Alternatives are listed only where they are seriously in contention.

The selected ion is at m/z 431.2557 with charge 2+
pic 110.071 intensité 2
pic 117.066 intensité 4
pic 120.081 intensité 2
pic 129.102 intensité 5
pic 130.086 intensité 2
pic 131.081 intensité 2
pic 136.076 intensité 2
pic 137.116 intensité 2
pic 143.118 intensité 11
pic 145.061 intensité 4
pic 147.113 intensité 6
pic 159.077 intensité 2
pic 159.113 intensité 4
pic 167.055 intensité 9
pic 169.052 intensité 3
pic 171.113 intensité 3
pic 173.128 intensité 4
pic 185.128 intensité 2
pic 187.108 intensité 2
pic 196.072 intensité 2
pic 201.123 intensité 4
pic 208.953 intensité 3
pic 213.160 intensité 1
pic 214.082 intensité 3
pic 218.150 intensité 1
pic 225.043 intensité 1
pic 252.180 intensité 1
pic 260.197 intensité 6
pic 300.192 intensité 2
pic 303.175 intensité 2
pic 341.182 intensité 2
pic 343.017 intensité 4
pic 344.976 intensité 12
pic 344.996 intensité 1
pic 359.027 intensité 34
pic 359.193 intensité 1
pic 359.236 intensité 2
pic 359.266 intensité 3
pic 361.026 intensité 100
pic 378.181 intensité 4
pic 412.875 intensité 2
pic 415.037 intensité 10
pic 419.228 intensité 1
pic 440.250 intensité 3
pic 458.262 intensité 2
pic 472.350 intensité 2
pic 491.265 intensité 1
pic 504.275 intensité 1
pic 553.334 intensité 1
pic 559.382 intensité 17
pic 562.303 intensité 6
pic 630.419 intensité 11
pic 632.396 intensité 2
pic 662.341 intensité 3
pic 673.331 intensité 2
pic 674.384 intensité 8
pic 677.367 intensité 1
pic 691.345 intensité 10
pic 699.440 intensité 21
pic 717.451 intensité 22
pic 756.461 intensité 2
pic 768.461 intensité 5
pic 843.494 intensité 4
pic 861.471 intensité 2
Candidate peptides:
- GSSASLVLK - very strong
Modifications: none; Formula: C37H68N10O13; Intensity explained: 27%; Bonds covered: 7 of 8; Precursor neutral mass: 860.497 Da; Stretches of unproven order: G1-S2
Fragment matches: 717.451 is y7+; 699.440 is y7-H2O+; 559.382 is y5+; 630.419 is y6+; 147.113 is y1+; 260.197 is y2+; 129.102 is y1-H2O+; 145.061 is b2+; 117.066 is a2+; 214.082 is b3-H2O+; 359.266 is y3+; 472.350 is y4+; 130.086 is y1-NH3+; 300.192 is internal SLV; 359.193 is internal SASL

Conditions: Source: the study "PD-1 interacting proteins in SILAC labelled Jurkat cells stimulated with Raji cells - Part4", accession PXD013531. Sample from Homo sapiens. Recorded for this sample: strain: Jurkat T cells with heavy-labelled Raji B cells; material: PD-1-OST affinity-purified complexes from cell lysate; extract: Strep-Tactin affinity purification. Enzyme used for proteolysis: trypsin. The instrument was Orbitrap Fusion Lumos. Fragment peaks have been charge-reduced to 1+ wherever their charge could be determined.